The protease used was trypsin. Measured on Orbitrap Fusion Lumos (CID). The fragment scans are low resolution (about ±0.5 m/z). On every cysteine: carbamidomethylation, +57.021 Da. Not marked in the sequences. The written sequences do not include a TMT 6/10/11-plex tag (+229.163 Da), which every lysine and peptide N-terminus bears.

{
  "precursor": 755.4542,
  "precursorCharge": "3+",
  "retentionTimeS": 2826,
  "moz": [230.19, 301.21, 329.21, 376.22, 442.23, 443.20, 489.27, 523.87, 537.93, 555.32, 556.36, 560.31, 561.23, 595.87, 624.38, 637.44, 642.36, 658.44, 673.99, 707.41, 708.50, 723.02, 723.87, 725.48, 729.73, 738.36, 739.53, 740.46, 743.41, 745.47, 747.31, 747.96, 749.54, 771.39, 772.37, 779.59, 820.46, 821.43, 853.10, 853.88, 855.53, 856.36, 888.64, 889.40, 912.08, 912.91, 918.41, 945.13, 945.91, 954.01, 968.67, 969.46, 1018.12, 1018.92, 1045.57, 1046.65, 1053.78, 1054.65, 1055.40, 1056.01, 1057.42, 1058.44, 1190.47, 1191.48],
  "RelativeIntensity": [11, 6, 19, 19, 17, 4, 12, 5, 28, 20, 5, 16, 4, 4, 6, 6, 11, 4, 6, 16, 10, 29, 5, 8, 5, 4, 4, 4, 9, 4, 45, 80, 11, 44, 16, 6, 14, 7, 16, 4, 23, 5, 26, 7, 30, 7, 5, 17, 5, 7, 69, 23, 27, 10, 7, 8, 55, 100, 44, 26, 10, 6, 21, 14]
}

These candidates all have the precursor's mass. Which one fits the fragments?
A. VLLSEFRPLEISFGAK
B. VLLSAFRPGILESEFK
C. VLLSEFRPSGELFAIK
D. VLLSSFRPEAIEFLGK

C, which is VLLSEFRPSGELFAIK.

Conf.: almost certain
Fragment matches: {"301.21": "a1", "329.21": "b1", "376.22": "y1", "442.23": "b2", "443.20": "b2 isotope", "489.27": "y2", "537.93": "b7 2+", "555.32": "b3", "556.36": "b3 isotope", "560.31": "y3", "561.23": "y3 isotope", "595.87": "y9 2+", "624.38": "b4-H2O", "642.36": "b4", "658.44": "b10 2+", "673.99": "y10 2+", "707.41": "y4", "723.02": "b11 2+", "738.36": "y11-H2O 2+", "743.41": "a5", "747.31": "y11 2+", "749.54": "precursor-H2O 3+", "771.39": "b5", "772.37": "b5 isotope", "779.59": "b12 2+", "820.46": "y5", "821.43": "y5 isotope", "853.10": "b13 2+", "855.53": "y13 2+", "888.64": "b14 2+", "912.08": "y14 2+", "918.41": "b6", "945.13": "b15 2+", "968.67": "y15 2+", "1190.47": "y9", "1191.48": "y9 isotope"}